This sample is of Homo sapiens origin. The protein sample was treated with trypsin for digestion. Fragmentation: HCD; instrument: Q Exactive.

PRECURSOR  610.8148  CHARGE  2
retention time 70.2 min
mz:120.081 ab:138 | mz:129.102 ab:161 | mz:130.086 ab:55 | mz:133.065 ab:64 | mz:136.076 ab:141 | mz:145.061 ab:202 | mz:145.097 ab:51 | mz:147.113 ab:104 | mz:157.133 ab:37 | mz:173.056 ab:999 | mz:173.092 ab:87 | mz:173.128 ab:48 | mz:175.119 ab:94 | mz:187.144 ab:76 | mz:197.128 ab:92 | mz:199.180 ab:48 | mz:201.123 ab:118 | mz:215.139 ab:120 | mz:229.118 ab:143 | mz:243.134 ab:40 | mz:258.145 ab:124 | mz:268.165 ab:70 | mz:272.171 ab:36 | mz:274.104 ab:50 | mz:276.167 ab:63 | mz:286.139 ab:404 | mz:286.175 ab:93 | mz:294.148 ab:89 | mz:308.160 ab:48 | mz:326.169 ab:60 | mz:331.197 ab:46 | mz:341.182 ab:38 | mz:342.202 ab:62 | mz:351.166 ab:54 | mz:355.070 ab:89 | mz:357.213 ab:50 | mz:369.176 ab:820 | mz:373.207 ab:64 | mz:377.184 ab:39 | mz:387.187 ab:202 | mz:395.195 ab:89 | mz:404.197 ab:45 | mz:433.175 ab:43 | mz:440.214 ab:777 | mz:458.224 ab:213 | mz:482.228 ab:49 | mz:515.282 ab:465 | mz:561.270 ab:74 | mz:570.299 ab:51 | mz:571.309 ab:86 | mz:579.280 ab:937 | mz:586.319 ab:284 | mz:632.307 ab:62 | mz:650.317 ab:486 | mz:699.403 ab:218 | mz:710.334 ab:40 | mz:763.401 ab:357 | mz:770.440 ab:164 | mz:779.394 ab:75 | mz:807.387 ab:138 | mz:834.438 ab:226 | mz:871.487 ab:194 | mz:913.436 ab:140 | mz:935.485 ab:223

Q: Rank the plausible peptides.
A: [Carbamyl]-EITALAPSTM[Oxidation]K, 90%

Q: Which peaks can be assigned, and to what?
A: y1 = 147.113, y2 = 294.148, y3 = 395.195, y4 = 482.228, y5 = 579.280, y6 = 650.317, y7 = 763.401, y8 = 834.438, y9 = 935.485, b1 = 173.056, b2 = 286.139, b3 = 387.187, b4 = 458.224, b5 = 571.309, y1-H2O = 129.102, y1-NH3 = 130.086, y3-CH4SO = 331.197, y3-H2O = 377.184, y5-CH4SO = 515.282, y5-H2O = 561.270, y6-CH4SO = 586.319, y6-H2O = 632.307, y7-CH4SO = 699.403, y8-CH4SO = 770.440, y9-CH4SO = 871.487, b3-H2O = 369.176, b4-H2O = 440.214, a1 = 145.061, a2 = 258.145, internal TA-CO = 145.097, internal TA = 173.092, internal IT-CO = 187.144, internal IT-H2O = 197.128, internal IT = 215.139, internal ITA-H2O = 268.165, internal ITA = 286.175, internal TALA = 357.213, internal PSTM[Oxidation] = 433.175